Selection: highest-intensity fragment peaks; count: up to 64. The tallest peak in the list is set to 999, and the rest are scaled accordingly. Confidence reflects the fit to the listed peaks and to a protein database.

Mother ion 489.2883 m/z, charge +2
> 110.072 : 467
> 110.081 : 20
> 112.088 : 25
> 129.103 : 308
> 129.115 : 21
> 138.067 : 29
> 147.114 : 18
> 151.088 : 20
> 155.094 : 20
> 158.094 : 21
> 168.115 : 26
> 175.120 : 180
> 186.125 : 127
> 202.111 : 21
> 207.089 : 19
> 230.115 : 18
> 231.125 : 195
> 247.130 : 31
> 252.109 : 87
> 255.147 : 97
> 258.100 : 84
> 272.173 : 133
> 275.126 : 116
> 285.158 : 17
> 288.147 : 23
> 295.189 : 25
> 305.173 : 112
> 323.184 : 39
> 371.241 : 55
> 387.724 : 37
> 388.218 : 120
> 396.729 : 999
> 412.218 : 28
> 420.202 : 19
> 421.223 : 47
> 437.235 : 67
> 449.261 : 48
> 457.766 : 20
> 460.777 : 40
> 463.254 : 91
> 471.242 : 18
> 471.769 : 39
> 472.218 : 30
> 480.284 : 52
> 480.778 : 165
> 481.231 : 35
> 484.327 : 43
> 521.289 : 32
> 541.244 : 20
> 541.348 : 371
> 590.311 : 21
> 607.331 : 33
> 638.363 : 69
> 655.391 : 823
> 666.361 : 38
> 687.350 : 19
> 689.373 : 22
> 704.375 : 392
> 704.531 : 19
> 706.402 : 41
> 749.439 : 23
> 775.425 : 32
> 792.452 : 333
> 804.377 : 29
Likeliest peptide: GKHNGLVPR
Posterior probability: 99%
Could also be: nothing close
Modified residues: none; Mass error: +5.5 ppm; Matched intensity: 70%; Bonds covered: 8 of 8; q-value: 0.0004; From protein: Indolepyruvate oxidoreductase subunit IorA (SAMN02745219_00227, A0A1M6APK7); Position in protein: 313-321; Stretches of unproven order: none
Interpreted peaks:
| m/z | ion |
|---|---|
| 110.072 | imm H |
| 112.088 | imm R-NH3 |
| 129.115 | imm R |
| 158.094 | y1-NH3 |
| 168.115 | b2-H2O |
| 175.120 | y1 |
| 186.125 | b2 |
| 252.109 | internal-HN |
| 255.147 | y2-NH3 |
| 272.173 | y2 |
| 285.158 | internal-NGL |
| 295.189 | a3 |
| 305.173 | b3-H2O |
| 323.184 | b3 |
| 371.241 | y3 |
| 388.218 | y7-NH3 2+ |
| 396.729 | y7 2+ |
| 420.202 | b4-NH3 |
| 460.777 | y8 2+ |
| 480.284 | p-H2O 2+ |
| 480.778 | p-NH3 2+ |
| 484.327 | y4 |
| 541.348 | y5 |
| 590.311 | b6-NH3 |
| 607.331 | b6 |
| 638.363 | y6-NH3 |
| 655.391 | y6 |
| 689.373 | b7-NH3 |
| 706.402 | b7 |
| 775.425 | y7-NH3 |
| 792.452 | y7 |

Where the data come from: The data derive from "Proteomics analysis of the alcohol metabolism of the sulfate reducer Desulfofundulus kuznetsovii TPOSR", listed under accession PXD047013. Organism(s): Desulfofundulus sp. TPOSR. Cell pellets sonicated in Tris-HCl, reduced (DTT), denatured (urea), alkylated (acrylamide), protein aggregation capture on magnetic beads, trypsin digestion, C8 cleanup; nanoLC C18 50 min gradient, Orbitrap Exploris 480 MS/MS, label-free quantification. Sample details: strain: TPOSR (DSM 110707); genome: GCF_011393055.1; material: cells; time: mid-exponential phase. The enzyme used for digestion was trypsin. Spectra were recorded on Orbitrap Exploris 480 using HCD fragmentation.